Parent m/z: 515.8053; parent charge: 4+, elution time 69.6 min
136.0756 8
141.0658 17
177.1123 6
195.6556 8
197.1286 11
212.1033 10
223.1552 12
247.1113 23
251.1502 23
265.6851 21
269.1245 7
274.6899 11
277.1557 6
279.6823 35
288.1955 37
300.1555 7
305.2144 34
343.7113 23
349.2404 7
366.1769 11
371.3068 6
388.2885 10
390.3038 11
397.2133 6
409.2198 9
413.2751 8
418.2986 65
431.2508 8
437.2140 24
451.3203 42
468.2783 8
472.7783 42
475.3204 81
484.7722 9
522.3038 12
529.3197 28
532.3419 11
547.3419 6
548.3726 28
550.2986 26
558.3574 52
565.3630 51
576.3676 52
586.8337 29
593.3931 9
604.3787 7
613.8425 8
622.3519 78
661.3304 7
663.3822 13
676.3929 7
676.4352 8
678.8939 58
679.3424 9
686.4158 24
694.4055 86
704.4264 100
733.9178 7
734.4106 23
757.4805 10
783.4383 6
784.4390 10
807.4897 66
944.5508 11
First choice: (tmtpro)-LGTQLADLHLENK(tmtpro) (almost certain, 99%)
Precursor error: -0.1 ppm
Bonds covered: 12 of 12
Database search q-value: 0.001
Neutral mass: 2059.192 Da
Residues whose order the peaks leave open: none
Fragment matches:
- y1, 451.32
- y2, 565.36
- y3, 694.41
- y4, 807.49
- y5, 944.55
- y5^2, 472.78
- y6^2, 529.32
- y7^2, 586.83
- y8^2, 622.35
- y9^2, 678.89
- b1, 418.30
- b2, 475.32
- b3, 576.37
- b4, 704.43
- y3-H2O, 676.39
- y8-NH3^2, 613.84
- y10-H2O^2, 733.92
- y10-NH3^2, 734.41
- y11-H2O^2, 784.44
- b3-H2O, 558.36
- b4-H2O, 686.42
- a1, 390.30
- a3, 548.37
- a4, 676.44
- internal-LH-CO, 223.16
- internal-LH, 251.15
- internal-LAD, 300.16
- internal-DLH, 366.18
- internal-ADLH, 437.21
- cleaved tag, 305.21

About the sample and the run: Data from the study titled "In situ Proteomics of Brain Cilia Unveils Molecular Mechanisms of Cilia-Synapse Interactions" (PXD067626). organism=Mus musculus. Sample details: extract: streptavidin-enriched biotinylated proteins; fraction: fraction 7. The protein sample was treated with trypsin for digestion. Peptides were fragmented with HCD.